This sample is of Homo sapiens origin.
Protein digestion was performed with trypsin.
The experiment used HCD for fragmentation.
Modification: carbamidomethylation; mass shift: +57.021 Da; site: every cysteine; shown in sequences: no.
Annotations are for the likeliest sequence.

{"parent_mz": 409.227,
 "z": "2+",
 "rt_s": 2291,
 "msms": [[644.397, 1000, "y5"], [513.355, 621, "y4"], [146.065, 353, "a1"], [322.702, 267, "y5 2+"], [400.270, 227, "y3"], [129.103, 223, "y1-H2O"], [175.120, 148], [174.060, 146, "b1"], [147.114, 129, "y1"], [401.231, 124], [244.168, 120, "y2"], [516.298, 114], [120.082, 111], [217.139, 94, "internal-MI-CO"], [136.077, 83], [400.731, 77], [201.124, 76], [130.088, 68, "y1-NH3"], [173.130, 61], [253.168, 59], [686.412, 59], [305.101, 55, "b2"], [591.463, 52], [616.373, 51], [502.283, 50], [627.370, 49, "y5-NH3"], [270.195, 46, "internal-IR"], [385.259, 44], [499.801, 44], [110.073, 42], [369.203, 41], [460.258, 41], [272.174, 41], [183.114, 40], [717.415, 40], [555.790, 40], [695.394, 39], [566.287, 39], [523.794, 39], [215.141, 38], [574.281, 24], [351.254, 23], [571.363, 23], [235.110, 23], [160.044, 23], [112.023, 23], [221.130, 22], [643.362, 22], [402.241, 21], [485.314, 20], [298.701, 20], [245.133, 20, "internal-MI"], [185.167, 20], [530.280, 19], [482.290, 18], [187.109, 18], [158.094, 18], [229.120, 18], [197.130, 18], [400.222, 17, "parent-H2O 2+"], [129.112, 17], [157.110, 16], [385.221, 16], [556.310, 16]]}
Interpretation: [+42.0106]-MMIRPK
Chance of being right: 0.98
PTMs: acetylation on the N-terminus | Molecular formula: C35H64N10O8S2 | Calculated monoisotopic mass: 816.4350 Da | Matched intensity: 63% | Organism: Homo sapiens | Order taken from the database: none